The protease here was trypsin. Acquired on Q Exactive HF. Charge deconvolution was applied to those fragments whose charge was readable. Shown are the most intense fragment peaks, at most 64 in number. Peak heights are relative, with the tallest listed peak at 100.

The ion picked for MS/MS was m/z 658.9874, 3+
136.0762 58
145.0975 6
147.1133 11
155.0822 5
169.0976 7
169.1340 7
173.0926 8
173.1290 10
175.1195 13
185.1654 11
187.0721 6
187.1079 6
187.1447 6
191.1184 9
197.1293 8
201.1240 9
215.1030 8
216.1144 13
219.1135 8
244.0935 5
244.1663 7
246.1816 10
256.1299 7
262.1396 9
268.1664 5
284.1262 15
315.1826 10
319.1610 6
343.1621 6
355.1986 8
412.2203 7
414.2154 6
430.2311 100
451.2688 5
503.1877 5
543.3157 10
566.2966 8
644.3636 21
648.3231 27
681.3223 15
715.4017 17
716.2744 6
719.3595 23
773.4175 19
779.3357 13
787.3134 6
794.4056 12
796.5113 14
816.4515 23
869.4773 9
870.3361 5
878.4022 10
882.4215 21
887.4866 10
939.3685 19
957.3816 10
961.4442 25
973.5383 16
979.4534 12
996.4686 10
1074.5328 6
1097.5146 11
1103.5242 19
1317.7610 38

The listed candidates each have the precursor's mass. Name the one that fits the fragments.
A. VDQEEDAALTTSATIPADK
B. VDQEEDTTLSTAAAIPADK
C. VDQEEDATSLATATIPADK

C (VDQEEDATSLATATIPADK). Counting the matched b and y ions gives 10 for A, 7 for B and 12 for C.

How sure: 0.99
Annotation:
147.1133 → y1
262.1396 → y2
430.2311 → y4
543.3157 → y5
644.3636 → y6
715.4017 → y7
816.4515 → y8
887.4866 → y9
215.1030 → b2
343.1621 → b3
716.2744 → b6
787.3134 → b7
412.2203 → y4-H2O
869.4773 → y9-H2O
957.3816 → b9-H2O
187.1079 → a2
284.1262 → internal PAD